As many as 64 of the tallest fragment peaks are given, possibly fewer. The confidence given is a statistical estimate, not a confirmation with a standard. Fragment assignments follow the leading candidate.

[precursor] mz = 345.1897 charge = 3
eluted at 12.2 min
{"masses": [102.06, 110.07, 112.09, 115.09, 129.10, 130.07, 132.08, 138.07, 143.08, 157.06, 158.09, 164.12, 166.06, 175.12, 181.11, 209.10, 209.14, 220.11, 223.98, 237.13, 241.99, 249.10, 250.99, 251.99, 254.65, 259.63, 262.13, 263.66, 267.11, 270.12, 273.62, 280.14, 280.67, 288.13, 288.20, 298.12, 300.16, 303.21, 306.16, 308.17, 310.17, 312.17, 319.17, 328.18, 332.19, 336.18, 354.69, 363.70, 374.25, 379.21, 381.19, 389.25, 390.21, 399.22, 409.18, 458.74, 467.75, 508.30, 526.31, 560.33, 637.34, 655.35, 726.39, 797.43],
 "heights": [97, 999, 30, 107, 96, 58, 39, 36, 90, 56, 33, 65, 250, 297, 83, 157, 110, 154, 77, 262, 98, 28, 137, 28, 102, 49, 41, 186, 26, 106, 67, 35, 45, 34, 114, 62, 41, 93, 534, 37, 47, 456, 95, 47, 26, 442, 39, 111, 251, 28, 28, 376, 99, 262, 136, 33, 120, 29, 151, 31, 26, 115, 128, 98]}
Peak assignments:
ion	m/z
y1 +R	175.12
y2 +L	288.20
y3 +T	389.25
y4 +H	526.31
y4^2	263.66
y5 +E	655.35
y5^2	328.18
y6 +A	726.39
y6^2	363.70
y7 +A	797.43
y7^2	399.22
y8^2 +H	467.75
y8^3	312.17
b2 +VH	237.13
b3 +A	308.17
b4 +A	379.21
y1-17	158.09
y4-18	508.30
y4-18^2	254.65
y5-18	637.34
y5-18^2	319.17
y6-18^2	354.69
y7-18^2	390.21
y8-18^2	458.74
a2	209.14
int AA-28	115.09
int AA	143.08
int HA-28	181.11
int HA	209.10
int EH-18	249.10
int EH	267.11
int HAA	280.14
int HAAE	409.18
immonium E	102.06
immonium H	110.07
immonium R-17	112.09
Leading candidate: VHAAEHTLR
ID confidence: 0.99
Close rivals: n/a
Calculated monoisotopic mass: 1032.5465 Da
Mass error: +0.8 ppm
Bonds covered: 8 of 8
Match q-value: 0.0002
Protein match: Ubiquitin-like modifier-activating enzyme 5 (Uba5, Q8VE47)
Position in protein: 126-134

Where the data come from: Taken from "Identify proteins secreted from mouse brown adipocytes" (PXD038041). The sample comes from Mus musculus. The study looked for proteins secreted by brown adipocytes that could drive browning of white fat. Serum-free conditioned medium from differentiated immortalized mouse brown adipocytes was concentrated and profiled by gel-based LC-MS/MS proteomics to catalogue secreted proteins. The sample: strain: immortalized brown preadipocytes; material: conditioned medium of differentiated brown adipocytes; medium: serum-free medium, 24 h; extract: 3-kDa concentrated secreted proteins, in-gel tryptic digest. The peptides result from digestion with trypsin. Which instrument? Q Exactive.